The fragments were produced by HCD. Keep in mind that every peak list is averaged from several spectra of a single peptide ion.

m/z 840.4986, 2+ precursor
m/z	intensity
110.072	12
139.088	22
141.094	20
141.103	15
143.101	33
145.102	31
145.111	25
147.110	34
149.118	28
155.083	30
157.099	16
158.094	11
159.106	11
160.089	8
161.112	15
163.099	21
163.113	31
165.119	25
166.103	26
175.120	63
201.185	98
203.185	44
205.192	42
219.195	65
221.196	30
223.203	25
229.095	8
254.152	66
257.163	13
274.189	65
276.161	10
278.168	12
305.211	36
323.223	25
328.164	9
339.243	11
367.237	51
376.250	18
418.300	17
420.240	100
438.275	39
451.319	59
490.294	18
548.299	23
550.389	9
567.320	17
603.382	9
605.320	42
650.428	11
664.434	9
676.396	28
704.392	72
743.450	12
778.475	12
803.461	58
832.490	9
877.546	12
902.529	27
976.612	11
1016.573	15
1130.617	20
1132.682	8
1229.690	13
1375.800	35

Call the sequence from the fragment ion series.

Precursor (2+) at m/z 840.4986: neutral mass 1678.983 Da.

y series, reading in from the C-terminus, initial value water plus a proton (19.018):
y1 451.319: +432.301 = K(+304.21)
y2 550.389: +99.070 = V
y3 664.434: +114.045 = N
y4 778.475: +114.041 = N
y5 877.546: +99.071 = V
y6 976.612: +99.066 = V
End of the y ladder to MH+: 703.38 = an unread stretch

b ions: N-terminus first, starting mass one proton (1.007):
b1 420.240: +419.233 = D with the terminal +304.21
b2 548.299: +128.059 = Q
b3 605.320: +57.021 = G
b4 704.392: +99.072 = V
b5 803.461: +99.069 = V
b6 902.529: +99.068 = V
b7 1016.573: +114.044 = N
b8 1130.617: +114.044 = N
b9 1229.690: +99.073 = V
Between the last b ion and the whole peptide (MH+ - H2O): 432.29 = K(+304.21)

Calculated mass 1678.983 Da; matched peptide (+304.21)-DQGVVVNNVK(+304.21).

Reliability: 99%
Ion assignments: whole tag 305.211, internal VNN 328.164, b1 420.240, y1 451.319, b2 548.299, y2 550.389, b3 605.320, y3 664.434, a4 676.396, b4 704.392, y4 778.475, b5 803.461, y5 877.546, b6 902.529, y6 976.612, b7 1016.573, b8 1130.617, b9 1229.690